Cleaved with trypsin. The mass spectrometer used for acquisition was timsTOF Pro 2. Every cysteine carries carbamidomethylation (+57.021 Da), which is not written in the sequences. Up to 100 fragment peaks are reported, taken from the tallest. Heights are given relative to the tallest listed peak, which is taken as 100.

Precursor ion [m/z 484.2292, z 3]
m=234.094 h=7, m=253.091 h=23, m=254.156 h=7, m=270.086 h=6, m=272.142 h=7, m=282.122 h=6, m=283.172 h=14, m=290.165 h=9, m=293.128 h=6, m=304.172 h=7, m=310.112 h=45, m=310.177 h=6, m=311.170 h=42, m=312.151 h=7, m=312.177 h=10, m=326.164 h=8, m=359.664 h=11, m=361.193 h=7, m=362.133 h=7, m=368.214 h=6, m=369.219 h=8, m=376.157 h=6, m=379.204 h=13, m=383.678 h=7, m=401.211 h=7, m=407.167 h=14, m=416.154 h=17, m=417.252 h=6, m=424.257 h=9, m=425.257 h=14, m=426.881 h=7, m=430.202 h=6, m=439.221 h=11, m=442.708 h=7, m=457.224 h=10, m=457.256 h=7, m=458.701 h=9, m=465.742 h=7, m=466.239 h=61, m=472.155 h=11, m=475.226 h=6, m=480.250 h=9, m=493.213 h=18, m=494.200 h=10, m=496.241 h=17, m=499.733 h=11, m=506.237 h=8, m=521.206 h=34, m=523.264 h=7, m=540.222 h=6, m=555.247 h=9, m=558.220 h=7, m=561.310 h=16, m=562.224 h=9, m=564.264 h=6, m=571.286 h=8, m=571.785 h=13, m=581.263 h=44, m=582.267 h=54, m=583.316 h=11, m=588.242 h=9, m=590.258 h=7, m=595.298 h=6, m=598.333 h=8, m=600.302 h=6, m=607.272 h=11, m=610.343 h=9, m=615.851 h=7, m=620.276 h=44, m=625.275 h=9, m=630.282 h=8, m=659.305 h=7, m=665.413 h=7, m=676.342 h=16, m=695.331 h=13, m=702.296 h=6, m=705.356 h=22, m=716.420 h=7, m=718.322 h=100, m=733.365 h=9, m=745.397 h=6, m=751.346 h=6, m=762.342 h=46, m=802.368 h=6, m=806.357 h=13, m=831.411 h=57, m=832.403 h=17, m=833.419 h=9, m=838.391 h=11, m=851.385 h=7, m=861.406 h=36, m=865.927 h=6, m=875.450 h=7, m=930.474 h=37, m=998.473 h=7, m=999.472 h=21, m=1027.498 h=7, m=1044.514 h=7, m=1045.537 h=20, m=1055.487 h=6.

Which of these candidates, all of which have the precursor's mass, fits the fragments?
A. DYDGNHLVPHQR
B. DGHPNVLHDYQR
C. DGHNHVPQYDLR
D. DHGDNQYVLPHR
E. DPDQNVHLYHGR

Option: B; peptide: DGHPNVLHDYQR. The matched b and y ions number 1 for A, 14 for B, 2 for C, 4 for D and 1 for E.

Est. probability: 99%
Peak annotations: 282.122 a3, 310.112 b3, 311.170 internal PNV, 359.664 y5^2, 407.167 b4, 416.154 internal HDY, 426.881 y10^3, 457.224 y7-NH3^2, 465.742 y7^2, 466.239 y3, 493.213 a5, 521.206 b5, 561.310 internal PNVLH, 571.286 y9^2, 581.263 y4, 620.276 b6, 630.282 b11-NH3^2, 676.342 internal PNVLHD, 718.322 y5, 733.365 b7, 831.411 y6, 930.474 y7, 1027.498 y8-NH3, 1044.514 y8
Probable second peptide in the scan: VLLQHVHEGYEK, charge 3, m/z 484.59; its peaks: 496.241 y4, 625.275 y5, 762.342 y6, 861.406 y7